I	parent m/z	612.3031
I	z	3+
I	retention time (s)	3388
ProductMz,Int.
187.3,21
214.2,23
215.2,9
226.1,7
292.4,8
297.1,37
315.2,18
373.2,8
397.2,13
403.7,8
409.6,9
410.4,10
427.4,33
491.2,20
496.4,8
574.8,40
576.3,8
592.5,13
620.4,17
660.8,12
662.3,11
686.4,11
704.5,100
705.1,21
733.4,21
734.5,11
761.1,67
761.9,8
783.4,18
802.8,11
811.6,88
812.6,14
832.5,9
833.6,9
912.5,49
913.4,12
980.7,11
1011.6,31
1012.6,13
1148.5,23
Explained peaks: 704.5 (y_12++) | 811.6 (y_14++) | 761.1 (y_13++) | 912.5 (y_7) | 574.8 (y_9++) | 297.1 (b_3-H2O) | 1011.6 (y_8) | 1148.5 (y_9) | 214.2 (b_2) | 491.2 (y_4) | 783.4 (y_6) | 315.2 (b_3) | 620.4 (y_5) | 1012.6 (y_8 isotope) | 660.8 (y_11++) | 913.4 (y_7 isotope) | 410.4 (b_4-H2O) | 373.2 (y_3-NH3) | 403.7 (b_8-H2O++)
Proposed peptides:
* (+43.01)-GITISTAHVEYETTNR (highly likely, 85%)
Chemical formula: C77H123N23O29
Intensity explained: 69%
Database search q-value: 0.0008
Precursor neutral mass: 1833.887 Da
Stretches of unproven order: G1-I2, T6-A7, T13-R16

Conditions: Sample species: Methylorubrum extorquens PA1. Recorded for this sample: strain: PA1; material: bacterial cells. Protease for the digest: trypsin. Spectra were acquired by HCD fragmentation; the instrument was Orbitrap Fusion. Fragments were measured at unit resolution, so match them within 0.5 m/z.